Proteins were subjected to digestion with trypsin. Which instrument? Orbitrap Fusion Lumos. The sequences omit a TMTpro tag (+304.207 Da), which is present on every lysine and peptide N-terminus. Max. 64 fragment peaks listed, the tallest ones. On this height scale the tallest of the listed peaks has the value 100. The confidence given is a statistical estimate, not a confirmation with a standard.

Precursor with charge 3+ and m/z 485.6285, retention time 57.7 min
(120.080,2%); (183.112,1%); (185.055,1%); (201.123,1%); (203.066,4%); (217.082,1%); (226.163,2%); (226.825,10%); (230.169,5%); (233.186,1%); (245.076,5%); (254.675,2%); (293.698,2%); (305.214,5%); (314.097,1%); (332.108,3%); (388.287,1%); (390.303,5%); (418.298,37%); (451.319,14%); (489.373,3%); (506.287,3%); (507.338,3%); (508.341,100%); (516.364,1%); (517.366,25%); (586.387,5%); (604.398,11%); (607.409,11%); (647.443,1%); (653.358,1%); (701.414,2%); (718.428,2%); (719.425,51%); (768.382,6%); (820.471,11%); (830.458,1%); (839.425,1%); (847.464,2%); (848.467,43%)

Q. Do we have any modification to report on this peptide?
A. Modifications to report: none.

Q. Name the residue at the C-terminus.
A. It is lysine (K).

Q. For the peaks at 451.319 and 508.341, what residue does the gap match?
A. The gap comes to 57.022. The residue that fits is glycine (G), residue mass 57.021.

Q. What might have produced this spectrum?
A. LVSDEVGK (confident, 99%)

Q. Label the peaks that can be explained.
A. [(185.06, "SD-18 internal"), (203.07, "SD internal"), (217.08, "DE-28 internal"), (226.16, "y1^2+"), (245.08, "DE internal"), (254.68, "y2^2+"), (305.21, "whole tag"), (314.10, "SDE-18 internal"), (332.11, "SDE internal"), (390.30, "a1"), (418.30, "b1"), (451.32, "y1"), (489.37, "a2"), (508.34, "y2"), (517.37, "b2"), (586.39, "b3-18"), (604.40, "b3"), (607.41, "y3"), (701.41, "b4-18"), (719.43, "b4"), (820.47, "a5"), (830.46, "b5-18"), (848.47, "b5")]

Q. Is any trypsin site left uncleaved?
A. No, none.

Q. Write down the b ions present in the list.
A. b1, b2, b3, b4 and b5.

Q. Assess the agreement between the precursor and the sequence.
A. Theory gives m/z 485.6285; the error is then 0.0 ppm.